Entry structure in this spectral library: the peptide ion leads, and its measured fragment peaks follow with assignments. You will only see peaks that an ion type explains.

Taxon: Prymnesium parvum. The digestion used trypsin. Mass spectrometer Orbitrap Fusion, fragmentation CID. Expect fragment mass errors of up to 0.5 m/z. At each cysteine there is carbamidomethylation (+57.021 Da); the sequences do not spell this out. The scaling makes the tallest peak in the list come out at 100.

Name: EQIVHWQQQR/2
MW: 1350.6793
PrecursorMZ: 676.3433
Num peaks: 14
258.1 14 b2
353.2 15 b3-H2O
371.2 11 b3
431.2 16 y3
559.3 18 y4
607.3 14 b5
667.3 100 precursor-H2O 2+
745.5 34 y5
775.4 11 b6-H2O
793.5 10 b6
882.5 16 y6
981.5 20 y7
982.6 11 y7 13C
1094.7 9 y8
Estimated confidence: high

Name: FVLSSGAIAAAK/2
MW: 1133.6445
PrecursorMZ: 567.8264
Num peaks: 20
201.2 2 y2-NH3
218.2 3 y2
219.2 35 a2
247.2 43 b2
289.2 6 y3
360.2 24 y4 or b3
419.2 2 a4
447.4 10 b4
473.3 4 y5
516.4 7 b5-H2O
534.3 4 b5
544.4 6 y6
558.8 40 precursor-H2O 2+
601.4 21 y7
688.5 22 y8
775.5 45 y9
846.5 3 b9
888.6 100 y10
917.5 4 b10
988.5 6 b11
Estimated confidence: high

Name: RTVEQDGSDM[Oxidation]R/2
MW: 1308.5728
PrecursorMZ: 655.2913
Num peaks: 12
241.2 3 b2-NH3
258.1 56 b2
305.2 2 y2-NH3
322.3 61 y2
486.3 11 b4
581.3 31 y5
646.3 21 precursor-H2O 2+
729.4 46 b6
730.3 11 b6 13C
824.3 4 y7
988.5 100 b9
989.5 45 b9 13C
Estimated confidence: fairly high

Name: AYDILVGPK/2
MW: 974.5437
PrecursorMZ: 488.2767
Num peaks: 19
207.2 39 a2
217.2 11 b2-H2O
235.2 27 b2
244.2 4 y2
301.2 27 y3
350.2 18 b3
400.3 12 y4
435.2 5 a4
452.8 4 y8 2+
463.2 9 b4
479.2 10 precursor-H2O 2+
513.3 15 y5
576.4 8 b5
626.4 20 y6
675.4 20 b6
676.3 1 b6 13C
732.4 4 b7
741.5 100 y7
904.5 2 y8
Estimated confidence: high